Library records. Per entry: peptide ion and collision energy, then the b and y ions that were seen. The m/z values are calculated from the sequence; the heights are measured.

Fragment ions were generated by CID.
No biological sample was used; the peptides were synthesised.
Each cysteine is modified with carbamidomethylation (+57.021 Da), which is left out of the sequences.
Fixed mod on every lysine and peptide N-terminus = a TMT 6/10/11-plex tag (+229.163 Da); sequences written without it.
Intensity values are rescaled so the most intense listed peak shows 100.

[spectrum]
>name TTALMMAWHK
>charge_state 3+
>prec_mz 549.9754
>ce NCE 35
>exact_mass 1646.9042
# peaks
257.171 (35) = y2^2
331.218 (1) = b1
350.211 (22) = y3^2
376.276 (69) = y1
385.729 (13) = y4^2
451.249 (9) = y5^2
503.303 (5) = b3
513.335 (100) = y2
516.770 (6) = y6^2
616.387 (24) = b4
636.825 (22) = b9^2
659.354 (2) = y9^2
699.414 (29) = y3
747.427 (63) = b5
770.451 (12) = y4
878.468 (19) = b6
901.492 (3) = y5
949.505 (55) = b7
1135.584 (13) = b8

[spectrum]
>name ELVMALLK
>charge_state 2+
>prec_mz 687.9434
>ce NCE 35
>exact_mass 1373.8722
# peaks
359.213 (46) = b1
376.276 (53) = y1
472.297 (66) = b2
489.360 (47) = y2
571.365 (92) = b3
602.444 (50) = y3
673.481 (58) = y4
702.406 (43) = b4
773.443 (59) = b5
804.521 (100) = y5
886.527 (55) = b6
903.590 (49) = y6
999.611 (33) = b7
1016.674 (41) = y7

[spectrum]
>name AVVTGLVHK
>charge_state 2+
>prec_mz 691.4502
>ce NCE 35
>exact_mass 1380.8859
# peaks
301.207 (39) = b1
376.276 (61) = y1
400.276 (61) = b2
442.282 (2) = y6^2
491.816 (3) = y7^2
499.344 (53) = b3
503.816 (3) = b8^2
513.335 (100) = y2
541.350 (3) = y8^2
600.392 (36) = b4
612.403 (67) = y3
657.413 (28) = b5
725.487 (13) = y4
770.497 (65) = b6
782.509 (50) = y5
869.566 (90) = b7
883.556 (72) = y6
982.625 (62) = y7
1006.625 (27) = b8
1081.693 (28) = y8

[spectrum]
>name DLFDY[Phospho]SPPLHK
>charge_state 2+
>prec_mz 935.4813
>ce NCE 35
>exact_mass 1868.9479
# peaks
345.197 (25) = b1
376.276 (34) = y1
410.766 (3) = y5^2
458.281 (20) = b2
513.335 (26) = y2
605.350 (21) = b3
626.419 (5) = y3
633.310 (1) = y8^2
706.844 (3) = y9^2
720.377 (96) = b4
723.471 (16) = y4
747.847 (3) = b10^2
763.386 (7) = y10^2
820.524 (100) = y5
907.556 (25) = y6
963.406 (14) = b5
1050.438 (41) = b6
1147.491 (4) = b7
1150.586 (62) = y7
1244.544 (1) = b8
1265.613 (14) = y8
1357.628 (16) = b9
1412.681 (13) = y9
1494.687 (23) = b10
1525.765 (19) = y10

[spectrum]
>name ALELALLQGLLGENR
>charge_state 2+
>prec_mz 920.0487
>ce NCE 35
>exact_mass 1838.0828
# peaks
289.162 (12) = y2
301.207 (20) = b1
414.291 (26) = b2
418.204 (1) = y3
475.226 (22) = y4
543.334 (84) = b3
588.310 (21) = y5
656.418 (60) = b4
701.394 (8) = y6
727.455 (95) = b5
758.416 (63) = y7
840.539 (100) = b6
886.474 (54) = y8
953.623 (60) = b7
999.558 (73) = y9
1081.682 (47) = b8
1112.642 (68) = y10
1138.703 (22) = b9
1183.679 (81) = y11
1251.787 (28) = b10
1296.763 (74) = y12
1364.871 (28) = b11
1421.893 (6) = b12
1425.806 (38) = y13
1538.890 (30) = y14
1550.936 (17) = b13
1664.978 (8) = b14

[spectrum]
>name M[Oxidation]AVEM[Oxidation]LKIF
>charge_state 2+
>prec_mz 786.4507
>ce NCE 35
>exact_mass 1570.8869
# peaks
377.206 (9) = b1
448.243 (7) = b2
547.311 (9) = b3
636.428 (13) = y3
647.369 (51) = b7^2
676.354 (18) = b4
703.911 (100) = b8^2
749.512 (8) = y4
823.389 (4) = b5
896.548 (13) = y5
936.473 (5) = b6
1025.590 (12) = y6
1124.659 (6) = y7
1195.696 (13) = y8

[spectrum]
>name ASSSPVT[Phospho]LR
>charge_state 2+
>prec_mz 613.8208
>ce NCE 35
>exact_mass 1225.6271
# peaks
175.119 (8) = y1
288.203 (100) = y2
301.207 (4) = b1
376.689 (3) = y6^2
388.239 (2) = b2
463.721 (2) = y8^2
469.217 (4) = y3
475.271 (7) = b3
562.303 (19) = b4
568.285 (6) = y4
665.338 (13) = y5
752.370 (3) = y6
758.425 (9) = b6
839.402 (2) = y7
926.434 (3) = y8
939.439 (3) = b7
1052.523 (12) = b8

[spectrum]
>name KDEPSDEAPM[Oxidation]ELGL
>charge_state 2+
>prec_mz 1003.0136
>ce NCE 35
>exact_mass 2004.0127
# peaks
587.428 (4) = b1
630.330 (9) = b7^2
665.848 (16) = b8^2
675.338 (33) = y6
702.455 (49) = b2
714.375 (7) = b9^2
746.375 (7) = y7
787.892 (16) = b10^2
831.498 (20) = b3
852.414 (87) = b11^2
875.418 (4) = y8
908.956 (100) = b12^2
928.550 (4) = b4
937.466 (40) = b13^2
1130.609 (53) = b6
1174.530 (9) = y11
1259.652 (24) = b7
1303.572 (9) = y12
1330.689 (84) = b8

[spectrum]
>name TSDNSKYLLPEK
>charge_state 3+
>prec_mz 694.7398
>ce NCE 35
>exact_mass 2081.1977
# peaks
301.689 (1) = y3^2
331.218 (2) = b1
376.276 (12) = y1
505.318 (3) = y2
533.277 (25) = b3
546.308 (10) = b6^2
602.371 (72) = y3
627.840 (28) = b7^2
647.320 (2) = b4
674.934 (4) = y7^2
684.382 (35) = b8^2
715.455 (17) = y4
718.450 (4) = y8^2
740.924 (100) = b9^2
775.471 (38) = y9^2
828.539 (7) = y5
832.985 (2) = y10^2
853.972 (11) = b11^2
876.501 (6) = y11^2
991.603 (4) = y6
1367.757 (1) = b8
1480.841 (4) = b9

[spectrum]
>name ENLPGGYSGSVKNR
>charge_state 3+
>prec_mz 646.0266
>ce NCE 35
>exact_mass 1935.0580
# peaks
289.162 (1) = y2
323.714 (2) = y3^2
359.213 (11) = b1
373.248 (2) = y4^2
416.764 (2) = y5^2
445.274 (8) = y6^2
473.256 (26) = b2
488.790 (9) = y7^2
570.322 (5) = y8^2
586.340 (56) = b3
598.833 (4) = y9^2
627.344 (6) = y10^2
675.870 (100) = y11^2
683.393 (2) = b4
732.412 (19) = y12^2
740.414 (5) = b5
745.488 (3) = y4
789.433 (27) = y13^2
797.435 (23) = b6
824.459 (15) = b12^2
832.520 (3) = y5
881.480 (40) = b13^2
889.542 (90) = y6
960.499 (9) = b7
976.574 (6) = y7
1047.531 (3) = b8
1104.552 (1) = b9
1139.637 (1) = y8
1191.584 (2) = b10
1196.658 (3) = y9
1253.680 (2) = y10
1290.653 (1) = b11
1350.733 (10) = y11